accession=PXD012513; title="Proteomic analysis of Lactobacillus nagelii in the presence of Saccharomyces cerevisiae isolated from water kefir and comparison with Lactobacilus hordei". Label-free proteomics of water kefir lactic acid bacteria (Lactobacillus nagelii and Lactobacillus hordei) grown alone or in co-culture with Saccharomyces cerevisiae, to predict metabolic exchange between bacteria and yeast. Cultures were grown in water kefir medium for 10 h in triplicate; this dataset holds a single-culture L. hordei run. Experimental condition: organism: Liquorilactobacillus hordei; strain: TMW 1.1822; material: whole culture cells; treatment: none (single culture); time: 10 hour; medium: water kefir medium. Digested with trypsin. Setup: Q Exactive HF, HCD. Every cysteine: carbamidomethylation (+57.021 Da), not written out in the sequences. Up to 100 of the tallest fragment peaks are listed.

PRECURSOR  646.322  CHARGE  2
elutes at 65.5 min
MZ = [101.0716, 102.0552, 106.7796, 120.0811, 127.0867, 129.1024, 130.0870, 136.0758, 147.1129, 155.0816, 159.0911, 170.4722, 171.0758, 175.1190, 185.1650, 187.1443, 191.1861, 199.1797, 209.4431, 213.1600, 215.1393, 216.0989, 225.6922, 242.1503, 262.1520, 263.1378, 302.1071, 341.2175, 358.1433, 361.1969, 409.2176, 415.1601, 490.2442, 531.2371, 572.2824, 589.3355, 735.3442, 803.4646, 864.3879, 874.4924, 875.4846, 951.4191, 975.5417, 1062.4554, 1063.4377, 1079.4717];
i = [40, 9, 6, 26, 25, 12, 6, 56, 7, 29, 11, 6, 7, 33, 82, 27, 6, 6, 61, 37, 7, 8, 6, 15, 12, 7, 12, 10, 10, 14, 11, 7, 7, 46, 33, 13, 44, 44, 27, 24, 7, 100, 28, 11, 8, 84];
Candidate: VLQSEYYFSR
Match probability: 90%
Modified residues: none
Chemical formula: C60H86N14O18
Calculated mass: 1290.6245 Da
Share of listed intensity explained: 63%
Order taken from the database: V1-L2
Peak identities:
m/z 951.4191: y7
m/z 1079.4717: y8
m/z 185.1650: a2
m/z 136.0758: imm(Y)
m/z 531.2371: y8-18^2
m/z 735.3442: y5
m/z 101.0716: imm(Q)
m/z 213.1600: b2
m/z 572.2824: y4
m/z 175.1190: y1
m/z 864.3879: y6
m/z 120.0811: imm(F)
m/z 242.1503: int(LQ)
m/z 262.1520: y2
m/z 409.2176: y3
m/z 1062.4554: y8-17
m/z 341.2175: b3
m/z 102.0552: imm(E)
m/z 216.0989: int(QS)